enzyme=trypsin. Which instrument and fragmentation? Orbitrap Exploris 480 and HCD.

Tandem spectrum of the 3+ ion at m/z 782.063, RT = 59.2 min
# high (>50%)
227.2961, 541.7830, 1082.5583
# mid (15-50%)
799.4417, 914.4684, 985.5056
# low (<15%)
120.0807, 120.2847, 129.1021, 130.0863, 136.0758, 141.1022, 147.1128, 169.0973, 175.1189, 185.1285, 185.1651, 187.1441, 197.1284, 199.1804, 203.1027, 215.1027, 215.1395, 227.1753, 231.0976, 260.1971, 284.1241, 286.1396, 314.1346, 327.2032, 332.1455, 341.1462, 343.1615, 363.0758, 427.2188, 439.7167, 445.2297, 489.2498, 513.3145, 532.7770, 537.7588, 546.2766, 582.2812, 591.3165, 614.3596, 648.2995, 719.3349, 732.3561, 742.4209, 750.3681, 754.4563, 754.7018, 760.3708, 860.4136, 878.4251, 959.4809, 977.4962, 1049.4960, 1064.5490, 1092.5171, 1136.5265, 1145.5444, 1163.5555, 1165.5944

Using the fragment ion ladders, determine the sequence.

The neutral mass of the precursor (m/z 782.063, 3+) is 2343.167 Da.

The y ladder begins at 19.018 (water plus a proton) and is read from the C-terminus:
y1 175.1189: +156.1011 = R
y ion 513.3145: +338.1956 = a gap of unknown composition
y ion 614.3596: +101.0451 = T
y ion 742.4209: +128.0613 = Q
y ion 799.4417: +57.0208 = G
y ion 914.4684: +115.0267 = a mass that would fit D
y ion 985.5056: +71.0372 = A
y ion 1082.5583: +97.0527 = P
Gap between the last y ion and the whole peptide (MH+): 1261.62 = a gap of unknown composition

b ions read from the N-terminal end; the starting point is a proton (1.007):
b2 231.0976: +230.0903 = perhaps E + T, or M + V (order unknown)
b3 332.1455: +101.0479 = T
b4 445.2297: +113.0842 = L/I
b5 546.2766: +101.0469 = T
b7 750.3681: +204.0915 = perhaps F + G (order unknown)
b8 878.4251: +128.0570 = Q
b9 977.4962: +99.0711 = V
b10 1092.5171: +115.0209 = D
b11 1163.5555: +71.0384 = A

Between the cleavages of b 1163.5555 and y 1082.5583, by the precursor mass: 99.07 = V

That gives [gap 230.0903]TLT[gap 204.0915]QVDAVPA[gap 115.0267]GQT[gap 338.1956]R; these steps do not settle the rest. Leu and Ile weigh the same, so both are written L.

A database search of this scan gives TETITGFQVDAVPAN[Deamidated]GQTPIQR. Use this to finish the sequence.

The gap of 230.0903 is TE, calculated 230.090.
The gap of 204.0915 is GF, calculated 204.090.
The gap of 115.0267 is N[Deamidated], calculated 115.027.
The gap of 338.1956 is PIQ, calculated 338.195.
Total: 2343.171 Da calculated, 2343.167 Da from the precursor.

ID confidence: very high
Peaks accounted for:
1082.5583  y10
541.7830  y10++
914.4684  y8
985.5056  y9
799.4417  y7
1163.5555  b11
231.0976  b2
513.3145  y4
141.1022  internal PA-CO
532.7770  y10-H2O++
332.1455  b3
169.0973  internal PA
1145.5444  b11-H2O
1092.5171  b10
614.3596  y5
120.0807  F immonium
314.1346  b3-H2O
878.4251  b8
203.1027  a2
732.3561  b7-H2O
977.4962  b9
284.1241  internal PAN[Deamidated]
427.2188  b4-H2O
546.2766  b5
343.1615  internal QVD
860.4136  b8-H2O
445.2297  b4
1064.5490  y10-H2O
215.1395  internal TI
175.1189  y1
742.4209  y6
215.1027  internal VD
591.3165  y11++
750.3681  b7
187.1441  internal TI-CO
286.1396  internal VDA
341.1462  internal PAN[Deamidated]G
197.1284  internal VP
959.4809  b9-H2O